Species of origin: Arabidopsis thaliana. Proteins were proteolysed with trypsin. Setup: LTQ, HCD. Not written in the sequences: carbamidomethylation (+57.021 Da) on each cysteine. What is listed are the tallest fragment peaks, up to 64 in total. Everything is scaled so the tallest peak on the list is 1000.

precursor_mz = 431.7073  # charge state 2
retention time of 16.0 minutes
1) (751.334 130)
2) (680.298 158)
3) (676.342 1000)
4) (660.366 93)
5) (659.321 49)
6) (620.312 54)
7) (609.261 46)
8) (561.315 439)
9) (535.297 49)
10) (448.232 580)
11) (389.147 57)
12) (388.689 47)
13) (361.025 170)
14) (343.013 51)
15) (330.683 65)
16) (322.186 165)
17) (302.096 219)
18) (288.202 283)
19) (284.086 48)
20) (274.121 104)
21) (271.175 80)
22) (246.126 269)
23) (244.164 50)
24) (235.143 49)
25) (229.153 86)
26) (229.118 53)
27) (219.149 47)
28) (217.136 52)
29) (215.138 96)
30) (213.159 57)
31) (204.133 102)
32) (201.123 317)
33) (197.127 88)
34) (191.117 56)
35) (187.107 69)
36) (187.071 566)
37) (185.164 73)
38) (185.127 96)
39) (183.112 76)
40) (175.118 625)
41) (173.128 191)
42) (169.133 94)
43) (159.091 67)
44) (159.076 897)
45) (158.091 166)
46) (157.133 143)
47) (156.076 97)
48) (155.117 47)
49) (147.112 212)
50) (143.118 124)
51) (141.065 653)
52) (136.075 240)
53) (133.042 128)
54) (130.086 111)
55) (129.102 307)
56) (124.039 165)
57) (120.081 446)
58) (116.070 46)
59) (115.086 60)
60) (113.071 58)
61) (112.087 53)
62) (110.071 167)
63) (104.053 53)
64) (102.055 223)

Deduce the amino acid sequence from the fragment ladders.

The uncharged mass of the precursor at m/z 431.7073 (2+) is 861.400 Da.

y series, C-terminal residue first, counted from water plus a proton (19.018):
y1 175.118: +156.100 = R
y2 288.202: +113.084 = L/I
y3 448.232: +160.030 = C(+57.02)
y4 561.315: +113.083 = L/I
y5 676.342: +115.027 = D
How far from the last y ion to MH+? 186.07 = a gap that may be W, or A + D, or E + G (this step gives no order)

b series, read from the N-terminus, starting from a proton (1.007):
b? 187.071: +186.064 = a gap that may be W, or A + D, or E + G (this step gives no order)
b? 302.096: +115.025 = D

So far the sequence reads (186.064 Da)DLCLR, with masses in place of the unread parts. Leu and Ile weigh the same, so both are written L.

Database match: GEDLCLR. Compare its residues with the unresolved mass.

186.064: GE, 186.064 by calculation
The whole peptide comes to 861.401 Da, against 861.400 measured.

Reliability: fairly high, 95%
Annotation: 102.06 E immonium | 112.09 R-NH3 immonium | 133.04 C(cam) immonium | 158.09 y1-NH3 | 159.08 a2 | 175.12 y1 | 187.07 b2 | 201.12 int DL-CO | 229.12 int DL | 246.13 int LC-CO | 271.18 y2-NH3 | 274.12 int LC | 284.09 b3-H2O | 288.20 y2 | 302.10 b3 | 389.15 int DLC | 448.23 y3 | 561.32 y4 | 659.32 y5-NH3 | 676.34 y5